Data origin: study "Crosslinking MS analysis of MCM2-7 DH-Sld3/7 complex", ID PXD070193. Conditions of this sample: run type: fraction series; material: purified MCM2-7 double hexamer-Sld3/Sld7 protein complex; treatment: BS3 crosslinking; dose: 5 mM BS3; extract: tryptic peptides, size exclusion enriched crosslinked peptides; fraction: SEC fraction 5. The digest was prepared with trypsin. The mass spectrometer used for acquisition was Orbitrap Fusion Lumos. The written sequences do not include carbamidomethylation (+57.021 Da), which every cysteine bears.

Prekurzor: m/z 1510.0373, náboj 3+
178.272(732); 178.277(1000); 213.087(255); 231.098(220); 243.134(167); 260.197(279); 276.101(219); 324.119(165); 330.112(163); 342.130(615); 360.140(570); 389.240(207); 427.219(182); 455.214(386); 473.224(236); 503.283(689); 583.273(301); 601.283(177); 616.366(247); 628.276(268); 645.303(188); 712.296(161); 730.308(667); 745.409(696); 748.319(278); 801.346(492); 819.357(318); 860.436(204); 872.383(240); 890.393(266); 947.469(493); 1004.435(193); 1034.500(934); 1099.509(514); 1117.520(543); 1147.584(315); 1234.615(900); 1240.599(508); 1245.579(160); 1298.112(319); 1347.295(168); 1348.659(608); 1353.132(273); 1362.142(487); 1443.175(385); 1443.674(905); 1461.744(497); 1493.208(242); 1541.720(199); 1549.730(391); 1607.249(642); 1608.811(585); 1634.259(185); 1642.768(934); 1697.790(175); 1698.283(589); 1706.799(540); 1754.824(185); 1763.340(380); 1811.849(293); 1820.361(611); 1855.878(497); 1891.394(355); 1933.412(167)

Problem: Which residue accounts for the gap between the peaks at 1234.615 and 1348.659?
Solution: The spacing comes out at 114.044. That corresponds to asparagine (N), residue mass 114.043.

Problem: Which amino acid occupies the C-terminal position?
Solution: K, lysine.

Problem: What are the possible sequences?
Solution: ETELQM(+15.99)AANLQANNVYQDNERDQEVFLNSLSSDEINELK
Estimated confidence: confident
Close rivals: none

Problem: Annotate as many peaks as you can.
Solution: [(213.087, "b2-H2O+"), (231.098, "b2+"), (243.134, "int. EL"), (260.197, "y2+"), (276.101, "int. QM(+15.99)"), (342.130, "b3-H2O+"), (360.140, "b3+"), (389.240, "y3+"), (455.214, "b4-H2O+"), (473.224, "b4+"), (503.283, "y4+"), (583.273, "b5-H2O+"), (601.283, "b5+"), (616.366, "y5+"), (730.308, "b6-H2O+"), (745.409, "y6+"), (748.319, "b6+"), (801.346, "b7-H2O+"), (819.357, "b7+"), (860.436, "y7+"), (872.383, "b8-H2O+"), (890.393, "b8+"), (947.469, "y8+"), (1004.435, "b9+"), (1034.500, "y9+"), (1099.509, "b10-H2O+"), (1117.520, "b10+"), (1147.584, "y10+"), (1234.615, "y11+"), (1245.579, "b11+"), (1348.659, "y12+"), (1353.132, "y23-NH3++"), (1443.175, "y24++"), (1443.674, "y24++ isotope"), (1461.744, "y13+"), (1549.730, "y26++"), (1608.811, "y14+"), (1697.790, "y29-NH3++"), (1698.283, "y29-NH3++ isotope")]

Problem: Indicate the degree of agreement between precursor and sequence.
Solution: m/z (calc) = 1510.0401; error = -1.8 ppm.

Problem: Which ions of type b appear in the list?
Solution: b2, b3, b4, b5, b6, b7, b8, b9, b10 and b11.

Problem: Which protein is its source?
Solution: DNA replication licensing factor MCM6 (MCM6, P53091), residues 479 to 517.